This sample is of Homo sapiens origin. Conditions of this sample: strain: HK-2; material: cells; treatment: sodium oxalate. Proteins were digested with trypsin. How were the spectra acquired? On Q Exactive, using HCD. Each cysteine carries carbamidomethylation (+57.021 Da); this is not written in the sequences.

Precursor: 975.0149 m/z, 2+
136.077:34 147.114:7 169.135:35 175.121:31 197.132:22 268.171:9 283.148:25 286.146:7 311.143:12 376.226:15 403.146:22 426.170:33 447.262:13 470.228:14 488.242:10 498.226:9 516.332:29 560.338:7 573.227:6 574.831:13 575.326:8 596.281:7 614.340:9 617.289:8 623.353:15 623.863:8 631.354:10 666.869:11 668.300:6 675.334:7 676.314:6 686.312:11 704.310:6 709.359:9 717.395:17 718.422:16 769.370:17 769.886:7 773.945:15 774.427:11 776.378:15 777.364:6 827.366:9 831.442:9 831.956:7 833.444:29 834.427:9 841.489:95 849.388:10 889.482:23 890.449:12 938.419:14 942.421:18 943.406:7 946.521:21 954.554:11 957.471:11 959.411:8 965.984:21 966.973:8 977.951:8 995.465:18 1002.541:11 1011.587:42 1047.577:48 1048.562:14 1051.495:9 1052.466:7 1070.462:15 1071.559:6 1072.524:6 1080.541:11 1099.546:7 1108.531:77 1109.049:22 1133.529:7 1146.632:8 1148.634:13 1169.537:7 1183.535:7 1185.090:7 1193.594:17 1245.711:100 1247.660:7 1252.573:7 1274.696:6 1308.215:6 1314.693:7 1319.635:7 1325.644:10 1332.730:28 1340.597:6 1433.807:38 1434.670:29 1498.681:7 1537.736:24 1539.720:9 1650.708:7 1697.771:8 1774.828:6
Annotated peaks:
* 175.121 = y(1)
* 841.489 = y(7)
* 954.554 = y(8)
* 1011.587 = y(9)
* 1148.634 = y(10)
* 574.831 = y(10)^2
* 1245.711 = y(11)
* 623.353 = y(11)^2
* 1332.730 = y(12)
* 666.869 = y(12)^2
* 717.395 = y(13)^2
* 773.945 = y(14)^2
* 831.442 = y(15)^2
* 403.146 = b(4)
* 617.289 = b(6)
* 704.310 = b(7)
* 938.419 = b(9)
* 498.226 = b(10)^2
* 1108.531 = b(11)
* 614.340 = y(11)-H2O^2
* 1314.693 = y(12)-H2O
* 686.312 = b(7)-H2O
* 676.314 = a(7)
* 1080.541 = a(11)
* 965.984 = precursor-H2O^2
Top hit: GTEDITSPHGIPLDLLDR - secure
Mass error: +12.9 ppm | Intensity explained: 38% | Measured neutral mass: 1948.015 Da | Order taken from the database: G1-E3, P12-D17
Likely interfering peptide: YFDLGLPNRDQTDDQVTIDSALATQK (3+, m/z 975.50): y(1) 147.114, b(3) 426.170, y(5) 560.338, b(6) 709.359, y(8) 833.444, y(9) 946.521, y(10) 1047.577, y(11) 1146.632, y(12) 1274.696, b(11) 1319.635